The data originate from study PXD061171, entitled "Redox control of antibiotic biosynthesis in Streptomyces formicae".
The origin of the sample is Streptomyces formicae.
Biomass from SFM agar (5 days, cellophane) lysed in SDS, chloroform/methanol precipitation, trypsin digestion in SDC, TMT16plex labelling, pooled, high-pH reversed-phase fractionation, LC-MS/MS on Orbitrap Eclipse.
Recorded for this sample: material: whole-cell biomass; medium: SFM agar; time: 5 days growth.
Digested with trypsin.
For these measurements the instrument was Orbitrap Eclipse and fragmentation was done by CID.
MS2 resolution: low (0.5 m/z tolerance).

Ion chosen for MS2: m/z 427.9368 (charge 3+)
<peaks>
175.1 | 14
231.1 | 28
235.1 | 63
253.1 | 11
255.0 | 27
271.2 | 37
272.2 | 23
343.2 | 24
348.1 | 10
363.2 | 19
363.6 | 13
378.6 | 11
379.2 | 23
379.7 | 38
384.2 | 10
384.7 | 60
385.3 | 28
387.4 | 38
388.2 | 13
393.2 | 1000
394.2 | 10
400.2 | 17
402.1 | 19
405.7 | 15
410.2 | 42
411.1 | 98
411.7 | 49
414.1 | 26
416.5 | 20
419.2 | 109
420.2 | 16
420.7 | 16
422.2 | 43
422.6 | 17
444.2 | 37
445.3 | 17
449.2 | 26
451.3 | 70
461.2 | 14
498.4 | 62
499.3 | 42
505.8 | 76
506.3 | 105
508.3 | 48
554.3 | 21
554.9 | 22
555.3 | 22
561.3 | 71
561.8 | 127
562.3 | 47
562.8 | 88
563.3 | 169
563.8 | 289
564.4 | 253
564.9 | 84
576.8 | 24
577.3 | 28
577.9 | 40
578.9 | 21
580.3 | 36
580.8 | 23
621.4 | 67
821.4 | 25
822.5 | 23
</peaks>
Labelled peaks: 385.3: y3+ | 498.4: y4+ | 821.4: y7+ | 411.1: y7++ | 393.2: b4++ | 449.2: b5++ | 506.3: b6++ | 554.3: b7++
Best match: (tmtpro)-RPPELLPR
Probability: 0.99
Bond coverage: 5 of 7; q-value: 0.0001; Precursor neutral mass: 1280.789 Da